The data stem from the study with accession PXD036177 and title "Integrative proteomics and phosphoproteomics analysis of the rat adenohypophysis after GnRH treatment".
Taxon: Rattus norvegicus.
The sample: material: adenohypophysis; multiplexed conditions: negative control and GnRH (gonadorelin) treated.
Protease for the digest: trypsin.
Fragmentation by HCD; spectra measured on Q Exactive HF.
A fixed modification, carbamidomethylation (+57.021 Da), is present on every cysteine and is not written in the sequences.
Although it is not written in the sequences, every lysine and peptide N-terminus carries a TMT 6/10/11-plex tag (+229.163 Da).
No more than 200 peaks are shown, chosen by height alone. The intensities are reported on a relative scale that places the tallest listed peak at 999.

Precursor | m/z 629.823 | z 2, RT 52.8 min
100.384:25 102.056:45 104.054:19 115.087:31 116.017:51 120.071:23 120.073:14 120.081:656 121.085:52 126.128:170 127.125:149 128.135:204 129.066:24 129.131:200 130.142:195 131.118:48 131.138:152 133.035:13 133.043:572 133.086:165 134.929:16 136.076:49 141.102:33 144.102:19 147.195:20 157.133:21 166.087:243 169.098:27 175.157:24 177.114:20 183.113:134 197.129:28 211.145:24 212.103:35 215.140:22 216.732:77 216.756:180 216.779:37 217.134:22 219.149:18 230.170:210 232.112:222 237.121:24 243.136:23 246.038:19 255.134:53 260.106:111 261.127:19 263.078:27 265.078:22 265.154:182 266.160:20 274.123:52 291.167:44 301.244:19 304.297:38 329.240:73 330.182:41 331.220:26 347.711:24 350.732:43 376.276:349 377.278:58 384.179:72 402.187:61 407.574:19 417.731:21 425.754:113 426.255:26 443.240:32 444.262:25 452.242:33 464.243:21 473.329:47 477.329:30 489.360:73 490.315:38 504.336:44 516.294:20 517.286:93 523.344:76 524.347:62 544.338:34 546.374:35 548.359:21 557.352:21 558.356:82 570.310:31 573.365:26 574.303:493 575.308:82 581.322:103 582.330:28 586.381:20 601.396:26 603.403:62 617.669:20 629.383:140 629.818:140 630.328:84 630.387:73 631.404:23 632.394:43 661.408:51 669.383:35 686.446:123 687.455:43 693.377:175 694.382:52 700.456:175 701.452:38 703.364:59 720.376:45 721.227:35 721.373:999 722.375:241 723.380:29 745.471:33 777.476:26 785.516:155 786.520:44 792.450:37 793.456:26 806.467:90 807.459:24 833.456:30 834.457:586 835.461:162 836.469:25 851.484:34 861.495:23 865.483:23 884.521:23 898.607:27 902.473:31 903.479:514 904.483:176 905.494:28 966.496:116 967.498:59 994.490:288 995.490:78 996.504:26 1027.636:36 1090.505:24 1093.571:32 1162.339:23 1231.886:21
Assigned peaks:
m/z 166.087: y1 +F
m/z 265.154: y2 +V
m/z 331.220: b1 +T
m/z 517.286: b3 +GE
m/z 574.303: b4 +G
m/z 721.373: b5 +F
m/z 834.457: b6 +L
m/z 994.490: b7 +C
m/z 1093.571: b8 +V
m/z 703.364: b5-H2O
m/z 693.377: a5
m/z 806.467: a6
m/z 966.496: a7
m/z 629.818: precursor^2+
m/z 102.056: imm E
m/z 120.081: imm F
m/z 133.043: imm C(cam)
m/z 230.170: whole tag
m/z 126.128: tag reporter
m/z 127.125: tag reporter
m/z 128.135: tag reporter
m/z 129.131: tag reporter
m/z 130.142: tag reporter
m/z 131.138: tag reporter
m/z 121.085: imm F iso1
m/z 266.160: y2 iso1
m/z 575.308: b4 iso1
m/z 694.382: a5 iso1
m/z 722.375: b5 iso1
m/z 723.380: b5 iso2
m/z 835.461: b6 iso1
m/z 836.469: b6 iso2
m/z 967.498: a7 iso1
m/z 995.490: b7 iso1
Sequence: TGEGFLCVF
Conf.: firm
Modified residues: only the fixed ones | Calculated mass: 1257.6267 Da | Bonds covered: 7 of 8 | Stretches of unproven order: G2-E3